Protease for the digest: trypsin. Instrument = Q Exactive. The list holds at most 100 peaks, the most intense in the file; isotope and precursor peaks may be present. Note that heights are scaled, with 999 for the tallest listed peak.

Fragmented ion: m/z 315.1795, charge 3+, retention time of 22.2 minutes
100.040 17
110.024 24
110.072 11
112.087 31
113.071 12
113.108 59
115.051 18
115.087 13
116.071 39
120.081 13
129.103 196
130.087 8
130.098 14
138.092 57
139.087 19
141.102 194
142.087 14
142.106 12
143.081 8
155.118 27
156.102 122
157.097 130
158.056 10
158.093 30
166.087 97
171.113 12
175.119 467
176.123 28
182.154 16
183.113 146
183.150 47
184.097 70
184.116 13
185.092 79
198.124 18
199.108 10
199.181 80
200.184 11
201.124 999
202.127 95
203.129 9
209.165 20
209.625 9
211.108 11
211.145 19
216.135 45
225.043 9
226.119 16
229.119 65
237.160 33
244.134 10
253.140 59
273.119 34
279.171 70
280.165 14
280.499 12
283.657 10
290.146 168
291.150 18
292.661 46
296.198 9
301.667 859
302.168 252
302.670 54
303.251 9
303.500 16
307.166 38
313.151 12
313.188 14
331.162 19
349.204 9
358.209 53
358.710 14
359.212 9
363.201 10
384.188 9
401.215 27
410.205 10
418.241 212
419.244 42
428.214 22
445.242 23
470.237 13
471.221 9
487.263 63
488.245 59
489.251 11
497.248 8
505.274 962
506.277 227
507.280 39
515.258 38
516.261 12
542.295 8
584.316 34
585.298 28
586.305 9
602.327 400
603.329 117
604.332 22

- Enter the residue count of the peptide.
  The peptide is 8 residues long.

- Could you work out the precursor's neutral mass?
  (m/z − 1.00728) × 3 = 942.517 Da.

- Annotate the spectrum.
  175.119 y1 +R, 290.146 y2 +D, 418.241 y3 +K, 209.625 y3^2, 505.274 y4 +S, 253.140 y4^2, 602.327 y5 +P, 301.667 y5^2, 358.209 y6^2 +L, 229.119 b2 +DL, 158.093 y1-NH3, 273.119 y2-NH3, 401.215 y3-NH3, 487.263 y4-H2O, 488.245 y4-NH3, 244.134 y4-H2O^2, 584.316 y5-H2O, 585.298 y5-NH3, 292.661 y5-H2O^2, 349.204 y6-H2O^2, 211.108 b2-H2O, 201.124 a2, 157.097 internal PS-CO, 183.150 internal LP-CO, 185.092 internal PS, 198.124 internal SK-H2O, 211.145 internal LP, 216.135 internal SK, 313.151 internal SKD-H2O, 313.188 internal PSK, 331.162 internal SKD, 428.214 internal PSKD, 112.087 imm. R-NH3, 176.123 y1 iso1, 202.127 a2 iso1, 203.129 a2 iso2, 291.150 y2 iso1, 302.168 y5^2 iso1, 302.670 y5^2 iso2, 358.710 y6^2 iso1, 359.212 y6^2 iso2, 419.244 y3 iso1, 489.251 y4-NH3 iso1, 506.277 y4 iso1, 507.280 y4 iso2, 586.305 y5-NH3 iso1, 603.329 y5 iso1, 604.332 y5 iso2

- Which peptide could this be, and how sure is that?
  DLLPSKDR [0.99]

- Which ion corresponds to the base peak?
  m/z 201.124 is a2: the first 2 residues (DL), charge 1+, minus CO.